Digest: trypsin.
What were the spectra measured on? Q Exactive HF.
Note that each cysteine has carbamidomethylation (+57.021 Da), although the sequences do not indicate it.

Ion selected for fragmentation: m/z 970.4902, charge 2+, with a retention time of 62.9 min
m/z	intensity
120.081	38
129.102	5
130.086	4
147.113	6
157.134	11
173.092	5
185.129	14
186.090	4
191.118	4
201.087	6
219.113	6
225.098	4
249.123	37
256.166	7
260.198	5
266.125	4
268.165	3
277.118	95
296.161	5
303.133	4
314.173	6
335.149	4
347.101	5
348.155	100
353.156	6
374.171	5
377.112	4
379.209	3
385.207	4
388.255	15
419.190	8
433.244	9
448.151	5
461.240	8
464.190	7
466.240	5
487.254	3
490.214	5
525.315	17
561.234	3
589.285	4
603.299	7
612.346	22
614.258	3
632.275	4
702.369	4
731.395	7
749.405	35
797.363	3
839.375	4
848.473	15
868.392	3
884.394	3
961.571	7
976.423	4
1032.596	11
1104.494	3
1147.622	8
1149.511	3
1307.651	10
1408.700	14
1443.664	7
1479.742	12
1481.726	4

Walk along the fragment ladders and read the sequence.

The 2+ precursor at m/z 970.4902 corresponds to a neutral mass of 1938.966 Da.

The y series is read from the C-terminus and starts from water plus a proton (19.018):
y1 147.113: +128.095 = K
y2 260.198: +113.085 = L/I
y 388.255: +128.057 = a gap that fits Q, or A + G (order open)
y 525.315: +137.060 = H
y 612.346: +87.031 = S
y 749.405: +137.059 = H
y 848.473: +99.068 = V
y 1032.596: +184.123 = a gap that fits A + L/I (order open)
y 1147.622: +115.026 = D
y 1307.651: +160.029 = C(+57.02)
y 1408.700: +101.049 = T
y 1479.742: +71.042 = A
From the final y ion to the full peptide (MH+): 460.23 = an open gap

b series | from N-terminus | start H+ (1.007):
b2 277.118: +276.111 = a gap that fits E + F (order open)
b3 348.155: +71.037 = A
b4 461.240: +113.085 = L/I

These steps get as far as <276.111>ALATCD<184.123>VHSH<128.057>LK, leaving the gaps open. L stands for leucine or isoleucine, which have the same mass.

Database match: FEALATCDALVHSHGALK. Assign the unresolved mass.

276.111 Da is FE, whose residues add up to 276.111.
184.123 Da is AL, whose residues add up to 184.121.
128.057 Da is GA, whose residues add up to 128.059.
Its calculated mass is 1938.962 Da, and the precursor gives 1938.966.

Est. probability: 99%
Ions assigned: 120.081 -> imm(F), 129.102 -> y1-H2O, 130.086 -> y1-NH3, 147.113 -> y1, 157.134 -> int AL-CO, 173.092 -> int AT, 185.129 -> int AL, 201.087 -> int EA, 225.098 -> int HS, 249.123 -> a2, 256.166 -> int ALA, 260.198 -> y2, 266.125 -> int HGA, 277.118 -> b2, 296.161 -> int EAL-H2O, 314.173 -> int EAL, 347.101 -> int CDA, 348.155 -> b3, 353.156 -> int SHGA, 377.112 -> int TCD, 379.209 -> int HGAL, 385.207 -> int EALA, 388.255 -> y4, 433.244 -> a4, 448.151 -> int ATCD, 461.240 -> b4, 525.315 -> y5, 612.346 -> y6, 731.395 -> y7-H2O, 749.405 -> y7, 848.473 -> y8, 1032.596 -> y10, 1147.622 -> y11, 1307.651 -> y12, 1408.700 -> y13, 1479.742 -> y14